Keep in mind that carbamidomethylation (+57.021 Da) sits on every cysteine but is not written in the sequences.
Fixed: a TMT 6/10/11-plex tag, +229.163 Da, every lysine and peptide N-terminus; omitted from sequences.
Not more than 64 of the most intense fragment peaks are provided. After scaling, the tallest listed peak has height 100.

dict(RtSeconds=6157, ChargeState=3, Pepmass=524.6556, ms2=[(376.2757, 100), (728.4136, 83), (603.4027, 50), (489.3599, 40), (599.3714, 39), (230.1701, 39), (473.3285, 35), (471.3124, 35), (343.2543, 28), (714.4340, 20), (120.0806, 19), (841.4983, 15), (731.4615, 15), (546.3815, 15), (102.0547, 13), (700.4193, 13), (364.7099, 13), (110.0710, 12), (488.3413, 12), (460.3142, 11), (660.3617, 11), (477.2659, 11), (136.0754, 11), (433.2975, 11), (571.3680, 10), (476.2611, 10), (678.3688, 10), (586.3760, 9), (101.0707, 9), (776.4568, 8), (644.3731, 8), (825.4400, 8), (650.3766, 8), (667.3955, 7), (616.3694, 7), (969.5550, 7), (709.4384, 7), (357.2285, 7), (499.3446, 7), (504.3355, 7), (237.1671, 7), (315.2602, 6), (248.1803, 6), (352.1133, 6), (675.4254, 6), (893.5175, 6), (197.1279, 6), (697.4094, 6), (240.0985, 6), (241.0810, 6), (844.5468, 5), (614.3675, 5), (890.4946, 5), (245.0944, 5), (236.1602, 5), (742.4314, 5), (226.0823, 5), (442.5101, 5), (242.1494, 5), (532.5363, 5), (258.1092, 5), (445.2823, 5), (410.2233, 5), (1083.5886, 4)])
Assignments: 376.2757 (y1); 489.3599 (y2); 603.4027 (y3); 731.4615 (y4); 844.5468 (y5); 343.2543 (b1); 471.3124 (b2); 599.3714 (b3); 728.4136 (b4); 841.4983 (b5); 969.5550 (b6); 586.3760 (y3-17); 714.4340 (y4-17); 315.2602 (a1); 700.4193 (a4); 240.0985 (int. QE-18); 242.1494 (int. LQ); 258.1092 (int. QE); 101.0707 (Imm-Q); 102.0547 (Imm-E); 230.1701 (tag ion)
Interpretation: LQQELQNLK
Assignment confidence: 0.99
Modified residues: only the fixed ones; Molecular formula: C64[13C]8H124N16[15N]2O20; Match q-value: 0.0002; Source protein: Prominin 2 (PROM2, A0ABI7XZV1); Position in protein: 584-592; Protein's organism: Felis catus

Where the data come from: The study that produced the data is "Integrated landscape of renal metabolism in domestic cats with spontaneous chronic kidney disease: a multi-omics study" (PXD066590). Organism(s): Felis catus. Sample details: material: kidney medulla. Digestion of the proteins employed trypsin. The experiment used Orbitrap Fusion Lumos as its mass spectrometer.